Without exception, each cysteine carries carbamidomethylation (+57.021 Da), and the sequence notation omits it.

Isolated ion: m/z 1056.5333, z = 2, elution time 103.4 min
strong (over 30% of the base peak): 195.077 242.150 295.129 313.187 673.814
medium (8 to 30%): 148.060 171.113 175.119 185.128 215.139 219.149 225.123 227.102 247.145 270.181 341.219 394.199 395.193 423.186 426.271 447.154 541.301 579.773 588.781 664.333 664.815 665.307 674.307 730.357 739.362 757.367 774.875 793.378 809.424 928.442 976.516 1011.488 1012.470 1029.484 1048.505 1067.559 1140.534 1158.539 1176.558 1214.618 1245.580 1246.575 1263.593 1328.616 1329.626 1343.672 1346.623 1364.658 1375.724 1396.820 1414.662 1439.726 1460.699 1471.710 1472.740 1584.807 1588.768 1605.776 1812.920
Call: IQALDSEGNTFSTLAGLVFE
Estimated probability: 99%
PTMs: none
Theoretical neutral mass: 2111.0423 Da
Error: +4.6 ppm
Bonds covered: 14 of 19
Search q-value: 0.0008
Species: Homo sapiens
Termini: one end was not made by the enzyme
Stretches of unproven order: I1-Q2, S6-E7, G8-N9, L14-G16
Fragment ions: y1 at 148.060; y2 at 295.129; y3 at 394.199; b2 at 242.150; b3 at 313.187; b4 at 426.271; b5 at 541.301; b7 at 757.367; b9 at 928.442; b10 at 1029.484; b11 at 1176.558; b12 at 1263.593; b13 at 1364.658; b16 at 1605.776; b2-NH3 at 225.123; b7-H2O at 739.362; b10-H2O at 1011.488; b10-NH3 at 1012.470; b11-H2O at 1158.539; b12-H2O at 1245.580; b12-NH3 at 1246.575; b13-H2O at 1346.623; b14-NH3 at 1460.699; b16-NH3 at 1588.768; GL internal at 171.113; AL internal at 185.128; TL internal at 215.139; VF-CO internal at 219.149; VF internal at 247.145; GLV internal at 270.181; AGLV internal at 341.219

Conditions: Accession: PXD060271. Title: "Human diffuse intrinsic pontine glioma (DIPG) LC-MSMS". In terms of species, the sample is from Homo sapiens. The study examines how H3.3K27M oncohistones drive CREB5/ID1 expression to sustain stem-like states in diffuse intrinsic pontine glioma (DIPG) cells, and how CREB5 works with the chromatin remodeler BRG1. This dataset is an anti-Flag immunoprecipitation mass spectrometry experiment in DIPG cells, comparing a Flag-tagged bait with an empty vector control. Digested with trypsin. Instrument used: Q Exactive HF. Fragmentation used: HCD.